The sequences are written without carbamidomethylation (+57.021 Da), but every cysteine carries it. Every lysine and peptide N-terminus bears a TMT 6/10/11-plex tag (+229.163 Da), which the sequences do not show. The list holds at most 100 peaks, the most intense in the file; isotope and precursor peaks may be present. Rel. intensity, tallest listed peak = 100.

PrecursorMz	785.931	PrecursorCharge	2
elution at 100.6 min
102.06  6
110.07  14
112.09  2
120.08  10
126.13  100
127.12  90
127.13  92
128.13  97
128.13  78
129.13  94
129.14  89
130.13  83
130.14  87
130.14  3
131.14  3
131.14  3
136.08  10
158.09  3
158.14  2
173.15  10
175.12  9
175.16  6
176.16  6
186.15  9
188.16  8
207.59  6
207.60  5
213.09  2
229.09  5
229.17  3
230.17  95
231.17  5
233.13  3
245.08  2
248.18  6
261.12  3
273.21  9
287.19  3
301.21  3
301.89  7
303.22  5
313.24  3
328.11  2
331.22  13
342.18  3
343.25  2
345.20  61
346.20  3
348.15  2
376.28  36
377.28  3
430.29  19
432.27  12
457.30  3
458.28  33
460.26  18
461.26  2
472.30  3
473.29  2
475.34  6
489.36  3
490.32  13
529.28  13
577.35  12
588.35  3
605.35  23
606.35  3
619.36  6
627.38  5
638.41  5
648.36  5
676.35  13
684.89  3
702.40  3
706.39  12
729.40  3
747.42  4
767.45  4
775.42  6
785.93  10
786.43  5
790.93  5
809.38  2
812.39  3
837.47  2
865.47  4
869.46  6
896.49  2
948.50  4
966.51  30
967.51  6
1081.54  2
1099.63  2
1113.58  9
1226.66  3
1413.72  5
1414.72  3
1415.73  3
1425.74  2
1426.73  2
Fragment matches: 376.28 y1+; 490.32 y2+; 619.36 y3+; 706.39 y4+; 869.46 y5+; 966.51 y6+; 1113.58 y7+; 1226.66 y8+; 345.20 b1+; 458.28 b2+; 605.35 b3+; 702.40 b4+; 865.47 b5+; 1081.54 b7+; 473.29 y2-NH3+; 948.50 y6-H2O+; 430.29 a2+; 577.35 a3+; 837.47 a5+; 785.93 precursor++; 233.13 PY-CO internal; 261.12 PY internal; 348.15 PYS internal; 102.06 immonium E; 120.08 immonium F; 136.08 immonium Y; 230.17 intact tag; 126.13 tag reporter; 127.12 tag reporter; 127.13 tag reporter; 128.13 tag reporter; 128.13 tag reporter; 129.13 tag reporter; 129.14 tag reporter; 130.13 tag reporter; 130.14 tag reporter; 130.14 tag reporter; 131.14 tag reporter; 131.14 tag reporter; 231.17 intact tag iso1; 346.20 b1+ iso1; 377.28 y1+ iso1; 606.35 b3+ iso1; 967.51 y6+ iso1
Sequences that fit:
1. DIFPYSENK, probability 0.99
Modified residues: only the fixed ones | Calculated monoisotopic mass: 1569.8445 Da | Backbone bonds with an ion: 8 of 8 | Protein: PC4 and SFRS1-interacting protein (Psip1, Q99JF8) | Protein positions: 57-65 | Taxon: Mus musculus | Precursor neutral mass: 1569.847 Da

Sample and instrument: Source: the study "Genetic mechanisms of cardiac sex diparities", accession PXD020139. Species sampled: Mus musculus. The study examines sex differences in mouse heart proteomes across the genetically diverse Collaborative Cross founder strains, in four core genotypes mice separating hormonal from chromosomal effects, and in embryonic day 9.5 hearts. Adult hearts were quantified with TMT 10-plex sets mixing sexes and strains or genotypes; embryonic hearts were analysed label-free. Recorded for this sample: material: heart; mixed conditions: sexes and strains or genotypes in one TMT set; fraction: 3. Proteolysis was carried out with trypsin. Fragmentation by HCD; spectra measured on Q Exactive HF.